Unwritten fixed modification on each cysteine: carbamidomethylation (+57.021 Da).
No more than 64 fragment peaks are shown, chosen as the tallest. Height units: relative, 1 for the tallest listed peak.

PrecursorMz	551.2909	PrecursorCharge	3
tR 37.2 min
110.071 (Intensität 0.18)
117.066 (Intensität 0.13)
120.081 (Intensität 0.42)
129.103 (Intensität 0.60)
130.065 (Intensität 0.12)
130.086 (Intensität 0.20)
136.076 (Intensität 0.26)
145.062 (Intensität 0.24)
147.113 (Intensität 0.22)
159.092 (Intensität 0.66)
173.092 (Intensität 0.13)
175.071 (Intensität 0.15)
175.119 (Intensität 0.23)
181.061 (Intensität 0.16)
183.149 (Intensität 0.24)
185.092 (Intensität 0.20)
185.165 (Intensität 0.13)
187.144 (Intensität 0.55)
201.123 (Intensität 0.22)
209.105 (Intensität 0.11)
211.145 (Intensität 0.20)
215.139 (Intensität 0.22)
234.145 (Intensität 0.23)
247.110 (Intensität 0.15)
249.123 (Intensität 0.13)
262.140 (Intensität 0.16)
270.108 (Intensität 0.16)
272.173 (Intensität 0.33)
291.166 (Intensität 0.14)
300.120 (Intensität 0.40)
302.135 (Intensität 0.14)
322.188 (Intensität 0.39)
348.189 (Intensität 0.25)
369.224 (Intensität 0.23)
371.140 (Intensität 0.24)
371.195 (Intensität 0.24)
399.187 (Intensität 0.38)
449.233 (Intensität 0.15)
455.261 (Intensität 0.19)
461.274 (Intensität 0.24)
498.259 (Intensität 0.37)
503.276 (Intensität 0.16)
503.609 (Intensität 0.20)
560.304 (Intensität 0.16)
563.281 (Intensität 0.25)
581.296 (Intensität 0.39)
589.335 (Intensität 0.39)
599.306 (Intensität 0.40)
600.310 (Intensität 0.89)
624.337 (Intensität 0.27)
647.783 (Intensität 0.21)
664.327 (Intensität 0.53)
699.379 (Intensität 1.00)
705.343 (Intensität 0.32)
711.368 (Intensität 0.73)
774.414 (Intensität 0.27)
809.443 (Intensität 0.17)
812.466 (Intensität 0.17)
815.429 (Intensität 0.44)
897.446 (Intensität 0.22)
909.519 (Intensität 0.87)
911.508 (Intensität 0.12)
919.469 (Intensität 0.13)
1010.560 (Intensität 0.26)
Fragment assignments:
- 110.071: imm(H)
- 117.066: a2
- 129.103: y1-H2O
- 130.086: y1-NH3
- 145.062: b2
- 147.113: y1
- 234.145: y2
- 300.120: int. PSD
- 302.135: int. SDV
- 399.187: int. PSDV
- 455.261: y8++
- 498.259: int. PSDVV
- 503.276: y14+++
- 503.609: y14+++ isotope
- 599.306: int. PSDVVT
- 600.310: y5
- 699.379: y6
- 812.466: y7
- 909.519: y8
- 1010.560: y9
Peptide candidates:
1) GSPSDVVTPIVTQHSK: 0.90
Modifications: none
Calculated monoisotopic mass: 1650.8577 Da
Error: -4.1 ppm
Intensity explained: 39%
Cleavages seen: 8 of 15
Source protein: Dyslexia-associated protein KIAA0319-like protein (KIAA0319L, Q8IZA0)
Location: 190-205
Residues whose order the peaks leave open: G1-S2, P3-V7, T12-H14

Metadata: Sample species: Homo sapiens. Protease used: trypsin. Ions fragmented via HCD.